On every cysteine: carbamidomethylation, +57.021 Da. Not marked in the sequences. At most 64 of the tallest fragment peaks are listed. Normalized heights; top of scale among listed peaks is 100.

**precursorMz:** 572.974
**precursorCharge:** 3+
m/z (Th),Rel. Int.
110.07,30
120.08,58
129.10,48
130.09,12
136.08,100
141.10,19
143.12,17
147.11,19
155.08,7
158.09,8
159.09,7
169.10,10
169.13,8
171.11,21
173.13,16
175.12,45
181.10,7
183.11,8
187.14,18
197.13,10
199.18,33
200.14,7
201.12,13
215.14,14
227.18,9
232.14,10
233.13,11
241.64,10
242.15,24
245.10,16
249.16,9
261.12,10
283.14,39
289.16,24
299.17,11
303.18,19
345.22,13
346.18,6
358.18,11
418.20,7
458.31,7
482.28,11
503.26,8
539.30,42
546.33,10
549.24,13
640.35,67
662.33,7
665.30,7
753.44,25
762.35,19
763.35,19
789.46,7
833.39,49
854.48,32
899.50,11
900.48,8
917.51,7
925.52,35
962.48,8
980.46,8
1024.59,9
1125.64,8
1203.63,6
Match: APM(ox)LYTVATLTGHAVR
Probability: 99%
Other possibilities: none found
Formula: C76H125N21O22S | Monoisotopic mass: 1715.9029 Da | Bond coverage: 11 of 15 | Observed mass: 1715.900 Da
Fragment matches:
  110.07 imm H
  136.08 imm Y
  141.10 a2
  143.12 int. VA-CO
  158.09 y1-NH3
  169.10 b2
  171.11 int. VA
  173.13 int. TV-CO
  175.12 y1
  183.11 int. TV-H2O
  187.14 int. TL-CO
  197.13 int. TL-H2O
  201.12 int. TV
  215.14 int. TL
  233.13 y4-NH3^2+
  241.64 y4^2+
  245.10 int. PM(ox)
  261.12 int. M(ox)L
  345.22 y3
  358.18 int. PM(ox)L
  482.28 y4
  539.30 y5
  640.35 y6
  753.44 y7
  854.48 y8
  900.48 b9-CH4SO
  925.52 y9
  1024.59 y10
  1125.64 y11

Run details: The study covers Spodoptera frugiperda and Trichoplusia ni. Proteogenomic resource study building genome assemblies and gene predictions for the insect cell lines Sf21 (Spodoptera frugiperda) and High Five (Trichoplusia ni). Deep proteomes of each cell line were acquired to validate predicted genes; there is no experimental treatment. The sample: strain: Sf21; material: cells; extract: tryptic peptides, high pH reversed-phase prefractionated; method: MaxQuant Andromeda peak list, HCD FTMS. Cleaved with trypsin. Processing: isotope clusters collapsed and converted to charge 1; other peaks left as measured.